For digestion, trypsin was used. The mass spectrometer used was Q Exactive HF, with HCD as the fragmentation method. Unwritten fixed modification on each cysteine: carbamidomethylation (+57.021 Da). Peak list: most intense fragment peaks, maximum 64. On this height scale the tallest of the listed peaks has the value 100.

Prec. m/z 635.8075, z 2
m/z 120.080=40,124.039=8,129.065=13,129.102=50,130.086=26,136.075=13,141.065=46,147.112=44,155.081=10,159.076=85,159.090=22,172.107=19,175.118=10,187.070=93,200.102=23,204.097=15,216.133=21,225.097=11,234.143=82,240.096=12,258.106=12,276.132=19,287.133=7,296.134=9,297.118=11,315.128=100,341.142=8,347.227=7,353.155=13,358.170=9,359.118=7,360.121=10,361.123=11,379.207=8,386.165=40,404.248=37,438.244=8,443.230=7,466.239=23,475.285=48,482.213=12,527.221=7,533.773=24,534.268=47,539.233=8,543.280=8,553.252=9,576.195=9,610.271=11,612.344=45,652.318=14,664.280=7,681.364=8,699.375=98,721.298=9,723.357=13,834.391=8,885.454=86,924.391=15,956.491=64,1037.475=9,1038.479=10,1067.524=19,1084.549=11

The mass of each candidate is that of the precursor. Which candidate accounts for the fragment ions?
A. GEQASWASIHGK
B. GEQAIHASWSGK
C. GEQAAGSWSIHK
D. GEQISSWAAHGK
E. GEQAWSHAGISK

E, that is, GEQAWSHAGISK.

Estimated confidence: 99%
Labelled peaks:
147.112 y1 +K
234.143 y2 +S
347.227 y3 +I
404.248 y4 +G
475.285 y5 +A
612.344 y6 +H
699.375 y7 +S
885.454 y8 +W
443.230 y8²⁺
956.491 y9 +A
1084.549 y10 +Q
187.070 b2 +GE
315.128 b3 +Q
386.165 b4 +A
924.391 b9
1037.475 b10 +I
129.102 y1-H2O
130.086 y1-NH3
216.133 y2-H2O
681.364 y7-H2O
1067.524 y10-NH3
533.773 y10-H2O²⁺
534.268 y10-NH3²⁺
297.118 b3-H2O
159.076 a2
287.133 a3
358.170 a4
129.065 internal-AG
172.107 internal-QA-CO
200.102 internal-QA
225.097 internal-SH
240.096 internal-EQ-H2O
258.106 internal-EQ
296.134 internal-SHA
353.155 internal-SHAG
379.207 internal-HAGI
482.213 internal-AWSH
159.090 W immonium
1038.479 b10 13C